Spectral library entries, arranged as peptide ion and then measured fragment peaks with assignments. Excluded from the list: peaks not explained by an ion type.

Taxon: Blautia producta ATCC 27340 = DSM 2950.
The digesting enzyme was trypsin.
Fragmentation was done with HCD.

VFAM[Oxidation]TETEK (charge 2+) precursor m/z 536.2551
102.054 : 6 "imm(E)"
120.080 : 100 "imm(F)"
129.102 : 35 "y1-H2O"
130.085 : 5 "y1-NH3"
147.112 : 8 "y1"
191.116 : 12 "int. FA-CO"
219.079 : 5 "int. AM[Oxidation]"
219.112 : 9 "int. FA"
219.148 : 80 "a2"
247.143 : 26 "b2"
258.143 : 7 "y2-H2O"
276.153 : 6 "y2"
318.179 : 6 "b3"
377.199 : 17 "y3"
486.718 : 9 "y8^2"
506.246 : 8 "y4"
589.280 : 7 "y5-H2O"
607.290 : 27 "y5"
690.325 : 14 "y6-CH4SO"
754.325 : 27 "y6"
761.363 : 75 "y7-CH4SO"
807.349 : 8 "y7-H2O"
825.359 : 86 "y7"
908.434 : 21 "y8-CH4SO"
972.423 : 25 "y8"
ID confidence: confident, 99%

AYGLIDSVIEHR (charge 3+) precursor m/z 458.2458
102.055 : 12 "imm(E)"
110.071 : 5 "imm(H)"
112.086 : 2 "imm(R-NH3)"
136.075 : 100 "imm(Y)"
143.117 : 26 "int. GL-CO"
158.092 : 2 "y1-NH3"
159.112 : 3 "int. SV-CO"
169.097 : 2 "int. SV-H2O"
171.112 : 11 "int. GL"
175.118 : 18 "y1"
185.164 : 6 "int. VI-CO"
187.107 : 5 "int. SV"
201.123 : 22 "int. ID-CO"
207.112 : 59 "a2"
213.160 : 2 "int. VI"
221.090 : 4 "int. YG"
229.118 : 9 "int. ID"
235.107 : 10 "b2"
277.655 : 2 "y4^2"
284.193 : 3 "int. GLI"
292.126 : 9 "b3"
298.137 : 3 "int. IDS-H2O"
312.179 : 24 "y2"
316.149 : 2 "int. IDS"
334.175 : 3 "int. YGL"
370.704 : 2 "y6^2"
428.217 : 4 "y7^2"
441.219 : 18 "y3"
484.759 : 7 "y8^2"
554.302 : 37 "y4"
569.812 : 5 "y10^2"
653.367 : 10 "y5"
740.401 : 27 "y6"
837.420 : 4 "y7-H2O"
838.404 : 7 "y7-NH3"
855.428 : 60 "y7"
968.516 : 15 "y8"
ID confidence: confident, 99%

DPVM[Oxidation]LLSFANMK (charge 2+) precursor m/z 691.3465
104.052 : 23 "imm(M)"
120.080 : 64 "imm(F)"
129.101 : 52 "y1-H2O"
147.111 : 37 "y1"
185.091 : 49 "a2"
213.086 : 100 "b2"
278.151 : 25 "y2"
294.143 : 48 "b3-H2O"
312.153 : 90 "b3"
344.161 : 31 "int. PVM[Oxidation]"
395.192 : 21 "b4-CH4SO"
441.172 : 18 "b4-H2O"
459.188 : 59 "b4"
463.234 : 29 "y4"
625.321 : 26 "y11-NH3^2"
697.329 : 83 "y6"
810.412 : 83 "y7"
923.504 : 84 "y8"
1006.535 : 78 "y9-CH4SO"
1070.519 : 70 "y9"
ID confidence: confident, 99%

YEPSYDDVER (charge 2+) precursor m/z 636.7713
102.055 : 20 "imm(E)"
136.075 : 60 "imm(Y)"
175.118 : 20 "y1"
265.116 : 43 "a2"
293.112 : 15 "b2"
304.158 : 7 "y2"
403.227 : 14 "y3"
490.717 : 51 "y8^2"
518.255 : 17 "y4"
633.278 : 18 "y5"
796.344 : 42 "y6"
883.373 : 53 "y7"
980.426 : 100 "y8"
ID confidence: confident, 99%

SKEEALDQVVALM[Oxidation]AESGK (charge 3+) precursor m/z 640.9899
101.071 : 27 "imm(Q)"
102.055 : 58 "imm(E)"
129.102 : 100 "y1-H2O"
130.085 : 17 "y1-NH3"
147.112 : 42 "y1"
186.122 : 17 "y2-H2O"
187.107 : 10 "y2-NH3"
216.133 : 10 "b2"
291.163 : 21 "y3"
314.168 : 17 "int. EAL"
387.187 : 17 "b7^2"
420.207 : 18 "y4"
491.241 : 22 "y5"
545.254 : 17 "b5"
574.277 : 20 "y6-CH4SO"
638.278 : 41 "y6"
658.336 : 32 "b6"
687.364 : 21 "y7-CH4SO"
751.360 : 55 "y7"
758.401 : 40 "y8-CH4SO"
773.361 : 23 "b7"
822.401 : 90 "y8"
901.425 : 59 "b8"
921.465 : 51 "y9"
1000.498 : 41 "b9"
ID confidence: confident, 99%

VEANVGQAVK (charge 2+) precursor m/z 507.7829
102.054 : 25 "imm(E)"
129.102 : 46 "y1-H2O"
130.086 : 13 "y1-NH3"
147.112 : 17 "y1"
171.112 : 7 "int. AV"
186.086 : 7 "int. AN"
201.122 : 100 "a2"
229.116 : 71 "b2"
246.180 : 8 "y2"
300.151 : 6 "b3"
317.215 : 11 "y3"
356.190 : 9 "int. VGQA"
396.184 : 8 "b4-H2O"
445.279 : 7 "y4"
502.295 : 50 "y5"
601.362 : 19 "y6"
715.406 : 30 "y7"
786.440 : 96 "y8"
898.457 : 7 "y9-NH3"
915.486 : 30 "y9"
ID confidence: confident, 99%